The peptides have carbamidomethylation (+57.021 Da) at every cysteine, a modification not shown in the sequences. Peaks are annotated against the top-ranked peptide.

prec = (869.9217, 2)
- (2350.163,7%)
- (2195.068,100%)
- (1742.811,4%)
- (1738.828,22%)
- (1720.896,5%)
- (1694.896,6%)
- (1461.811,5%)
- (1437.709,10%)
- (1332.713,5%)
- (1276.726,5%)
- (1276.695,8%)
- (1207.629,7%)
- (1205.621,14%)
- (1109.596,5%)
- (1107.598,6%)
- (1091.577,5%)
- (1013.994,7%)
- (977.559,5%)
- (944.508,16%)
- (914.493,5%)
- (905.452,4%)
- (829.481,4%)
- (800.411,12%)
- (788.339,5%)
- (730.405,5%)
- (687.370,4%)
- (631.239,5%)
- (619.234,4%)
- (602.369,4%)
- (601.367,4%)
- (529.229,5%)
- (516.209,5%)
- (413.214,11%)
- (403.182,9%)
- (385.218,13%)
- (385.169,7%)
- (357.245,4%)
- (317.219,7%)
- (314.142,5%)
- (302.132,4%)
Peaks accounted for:
mz,ion
302.132,b3
317.219,y3
385.169,b4-H2O
403.182,b4
516.209,b5-H2O
601.367,y6
631.239,b6-NH3
730.405,y7
829.481,y8
944.508,y9
1091.577,y10
1205.621,y11
1437.709,y13
1738.828,precursor
Peptide call: SDVTMNFDVENAVLGK - confident
Modified residues: none; Precursor error: +2.6 ppm; Cleavages seen: 9 of 15; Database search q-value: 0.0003; Neutral mass: 1737.829 Da

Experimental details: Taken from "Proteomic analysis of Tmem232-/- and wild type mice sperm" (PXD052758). The biological material was derived from Mus musculus. Proteolysis was carried out with trypsin. Measurements were performed with timsTOF Pro as the instrument. The software merged each recognised isotope cluster into one peak at charge 1.